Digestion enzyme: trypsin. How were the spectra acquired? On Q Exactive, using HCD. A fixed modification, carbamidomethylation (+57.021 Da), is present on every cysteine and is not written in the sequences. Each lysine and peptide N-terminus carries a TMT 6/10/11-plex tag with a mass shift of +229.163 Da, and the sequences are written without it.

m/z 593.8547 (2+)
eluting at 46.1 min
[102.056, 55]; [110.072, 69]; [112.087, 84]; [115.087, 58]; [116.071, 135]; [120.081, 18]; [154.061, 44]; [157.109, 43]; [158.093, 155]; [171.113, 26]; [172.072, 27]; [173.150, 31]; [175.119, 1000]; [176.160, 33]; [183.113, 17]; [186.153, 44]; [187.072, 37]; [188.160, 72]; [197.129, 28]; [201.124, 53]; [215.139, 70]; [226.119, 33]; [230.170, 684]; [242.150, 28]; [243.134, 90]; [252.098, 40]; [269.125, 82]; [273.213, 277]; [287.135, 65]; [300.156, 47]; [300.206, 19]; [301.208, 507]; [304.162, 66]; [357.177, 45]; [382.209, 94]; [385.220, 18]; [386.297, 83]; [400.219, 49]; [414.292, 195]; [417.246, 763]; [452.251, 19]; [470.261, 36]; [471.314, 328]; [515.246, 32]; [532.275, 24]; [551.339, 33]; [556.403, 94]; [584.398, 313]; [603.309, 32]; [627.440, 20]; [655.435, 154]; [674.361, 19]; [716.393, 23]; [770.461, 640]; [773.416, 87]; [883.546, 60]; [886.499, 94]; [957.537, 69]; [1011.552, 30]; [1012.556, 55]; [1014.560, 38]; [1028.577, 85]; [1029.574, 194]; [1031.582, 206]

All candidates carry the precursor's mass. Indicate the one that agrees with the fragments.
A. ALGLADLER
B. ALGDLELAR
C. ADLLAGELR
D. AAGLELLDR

Chosen: A (ALGLADLER). How many b and y ions does each candidate match? 15 for A, 7 for B, 5 for C and 3 for D.

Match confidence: high, 99%
Peak labels: immonium E 102.056; immonium R-NH3 112.087; y1-H2O 157.109; y1-NH3 158.093; int(LG) 171.113; y1 175.119; int(AD) 187.072; int(LE-CO) 215.139; intact tag 230.170; int(GLA) 242.150; int(LE) 243.134; a1 273.213; y2-NH3 287.135; int(LAD) 300.156; b1 301.208; y2 304.162; int(GLAD) 357.177; a2 386.297; y3-NH3 400.219; b2 414.292; y3 417.246; b3 471.314; y4-NH3 515.246; y4 532.275; a4 556.403; b4 584.398; y5 603.309; a5 627.440; b5 655.435; y6 716.393; b6 770.461; y7 773.416; b7 883.546; y8 886.499